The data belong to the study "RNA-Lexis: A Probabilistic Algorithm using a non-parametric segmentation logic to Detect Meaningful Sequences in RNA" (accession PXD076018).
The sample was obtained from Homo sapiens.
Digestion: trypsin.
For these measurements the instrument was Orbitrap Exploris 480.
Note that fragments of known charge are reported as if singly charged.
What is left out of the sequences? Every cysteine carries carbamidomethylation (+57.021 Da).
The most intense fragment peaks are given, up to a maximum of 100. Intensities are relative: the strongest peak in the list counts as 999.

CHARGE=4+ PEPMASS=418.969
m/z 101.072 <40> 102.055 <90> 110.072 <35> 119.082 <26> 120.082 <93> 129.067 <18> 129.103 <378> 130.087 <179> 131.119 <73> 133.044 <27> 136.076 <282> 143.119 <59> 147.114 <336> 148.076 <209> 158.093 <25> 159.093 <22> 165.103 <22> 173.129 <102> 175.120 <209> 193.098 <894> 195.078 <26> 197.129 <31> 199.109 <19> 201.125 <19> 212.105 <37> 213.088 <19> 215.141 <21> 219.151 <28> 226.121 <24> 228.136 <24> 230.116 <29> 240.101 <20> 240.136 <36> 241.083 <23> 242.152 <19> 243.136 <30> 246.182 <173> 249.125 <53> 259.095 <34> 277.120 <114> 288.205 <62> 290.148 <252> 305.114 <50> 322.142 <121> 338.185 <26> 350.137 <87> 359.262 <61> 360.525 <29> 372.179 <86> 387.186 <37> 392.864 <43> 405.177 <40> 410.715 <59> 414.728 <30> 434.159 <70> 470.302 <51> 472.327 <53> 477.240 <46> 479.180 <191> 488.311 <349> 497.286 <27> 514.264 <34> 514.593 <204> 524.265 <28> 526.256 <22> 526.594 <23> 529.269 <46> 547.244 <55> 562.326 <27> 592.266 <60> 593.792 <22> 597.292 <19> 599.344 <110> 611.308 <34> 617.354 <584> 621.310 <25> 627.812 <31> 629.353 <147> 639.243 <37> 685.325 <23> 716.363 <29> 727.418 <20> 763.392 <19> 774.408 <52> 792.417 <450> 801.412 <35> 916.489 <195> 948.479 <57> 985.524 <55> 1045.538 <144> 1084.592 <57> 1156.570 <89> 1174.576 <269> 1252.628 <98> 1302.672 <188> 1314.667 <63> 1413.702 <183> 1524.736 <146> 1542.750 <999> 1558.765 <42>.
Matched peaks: 175.120 [y1], 290.148 [y2], 405.177 [y3], 916.489 [y7], 1045.538 [y8], 1174.576 [y9], 1302.672 [y10], 716.363 [y11++], 242.152 [b2], 158.093 [y1-NH3], 514.264 [y8-H2O++], 1156.570 [y9-H2O], 1413.702 [y11-H2O], 1542.750 [y12-NH3], 611.308 [b5-NH3], 372.179 [int. EEL], 101.072 [imm Q], 102.055 [imm E]
Candidate: LQEKEELRELN[Deamidated]DR (0.90)
PTMs: deamidation on N11 | Molecular formula: C69H117N21O27 | Monoisotopic mass: 1671.8428 Da | Neutral mass: 1671.847 Da